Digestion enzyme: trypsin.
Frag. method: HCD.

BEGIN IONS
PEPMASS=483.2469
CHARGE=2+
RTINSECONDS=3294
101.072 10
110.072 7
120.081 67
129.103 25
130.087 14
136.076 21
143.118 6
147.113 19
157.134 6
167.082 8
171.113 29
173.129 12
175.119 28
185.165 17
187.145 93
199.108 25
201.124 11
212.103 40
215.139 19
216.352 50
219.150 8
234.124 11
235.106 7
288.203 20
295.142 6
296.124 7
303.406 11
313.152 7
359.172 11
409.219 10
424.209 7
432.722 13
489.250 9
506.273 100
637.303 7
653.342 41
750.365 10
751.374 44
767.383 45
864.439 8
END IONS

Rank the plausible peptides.
1. TPNFPSFR (prob. 0.99)

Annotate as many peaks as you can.
506.27 y4
120.08 Imm-F
767.38 y6
653.34 y5
212.10 internal-PN
171.11 a2
175.12 y1
199.11 b2
432.72 y7(2+)
359.17 internal-PNF
750.37 y6-NH3
409.22 y3
489.25 y4-NH3
864.44 y7
235.11 internal-SF
313.15 b3
296.12 b3-NH3
424.21 y7-NH3(2+)
295.14 b3-H2O

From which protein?
Neutral ceramidase (Asah2, Q9JHE3, Mus musculus), residues 66 to 73.

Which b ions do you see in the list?
b2 and b3.